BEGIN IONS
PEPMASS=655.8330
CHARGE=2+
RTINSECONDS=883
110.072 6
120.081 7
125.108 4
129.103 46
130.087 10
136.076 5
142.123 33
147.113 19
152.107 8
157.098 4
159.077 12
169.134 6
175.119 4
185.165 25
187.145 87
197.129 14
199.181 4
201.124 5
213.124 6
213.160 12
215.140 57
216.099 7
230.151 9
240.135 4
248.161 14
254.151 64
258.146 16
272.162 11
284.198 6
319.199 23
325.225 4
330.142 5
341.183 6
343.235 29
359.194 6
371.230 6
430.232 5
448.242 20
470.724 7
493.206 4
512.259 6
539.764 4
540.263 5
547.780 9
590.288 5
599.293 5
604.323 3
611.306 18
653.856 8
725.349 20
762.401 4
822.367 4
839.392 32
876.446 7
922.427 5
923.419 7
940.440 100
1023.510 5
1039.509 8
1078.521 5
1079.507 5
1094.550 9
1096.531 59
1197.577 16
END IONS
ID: ITGVTNNYEATK, probability 99%
Mods: none; Calculated monoisotopic mass: 1309.6514 Da; Error: +0.0 ppm; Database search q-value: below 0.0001; Observed mass: 1309.651 Da; Order taken from the database: none
Interpreted peaks:
- 147.11: y1 +K
- 248.16: y2 +T
- 319.20: y3 +A
- 448.24: y4 +E
- 611.31: y5 +Y
- 725.35: y6 +N
- 839.39: y7 +N
- 940.44: y8 +T
- 470.72: y8(2+)
- 1039.51: y9 +V
- 1096.53: y10 +G
- 1197.58: y11 +T
- 599.29: y11(2+)
- 215.14: b2 +IT
- 272.16: b3 +G
- 371.23: b4 +V
- 129.10: y1-18
- 130.09: y1-17
- 230.15: y2-18
- 430.23: y4-18
- 822.37: y7-17
- 922.43: y8-18
- 923.42: y8-17
- 1078.52: y10-18
- 1079.51: y10-17
- 539.76: y10-18(2+)
- 590.29: y11-18(2+)
- 197.13: b2-18
- 254.15: b3-18
- 187.15: a2
- 343.24: a4
- 157.10: internal-GV
- 159.08: internal-TG
- 201.12: internal-VT
- 216.10: internal-TN
- 240.14: internal-TGV-18
- 258.15: internal-TGV
- 330.14: internal-TNN
- 359.19: internal-TGVT
- 493.21: internal-TNNY
- 136.08: imm Y

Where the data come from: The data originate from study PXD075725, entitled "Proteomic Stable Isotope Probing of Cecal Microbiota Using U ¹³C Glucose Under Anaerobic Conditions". Experimental condition: organism: mouse cecal microbiota; treatment: 100% U-13C glucose labelling; medium: deoxygenated M9 medium with 0.3 g/L sodium thioglycolate; setting: anaerobic incubation. The proteins had been digested by trypsin. Spectra were recorded on Orbitrap Fusion Lumos using HCD fragmentation.